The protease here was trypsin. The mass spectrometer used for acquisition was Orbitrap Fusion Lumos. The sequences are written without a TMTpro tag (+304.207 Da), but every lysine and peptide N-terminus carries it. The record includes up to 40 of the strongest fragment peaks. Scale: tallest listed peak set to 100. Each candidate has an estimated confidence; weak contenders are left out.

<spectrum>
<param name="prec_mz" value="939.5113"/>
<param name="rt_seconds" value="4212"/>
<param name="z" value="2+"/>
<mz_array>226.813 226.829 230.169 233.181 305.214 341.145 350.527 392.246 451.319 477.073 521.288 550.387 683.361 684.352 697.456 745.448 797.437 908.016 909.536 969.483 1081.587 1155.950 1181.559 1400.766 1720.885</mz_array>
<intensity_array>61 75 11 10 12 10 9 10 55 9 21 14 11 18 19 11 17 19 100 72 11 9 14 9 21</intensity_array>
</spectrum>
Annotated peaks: 305.214 (intact tag); 392.246 (b1); 451.319 (y1); 521.288 (b2); 550.387 (y2); 684.352 (b3); 697.456 (y3); 797.437 (b4); 909.536 (y5); 969.483 (b6); 1081.587 (y7); 1181.559 (b8)
Peptide candidates:
* SEYLGDPDFVK: 0.99
Calculated monoisotopic mass: 1877.0068 Da; Precursor mass error: +0.7 ppm; Observed mass: 1877.008 Da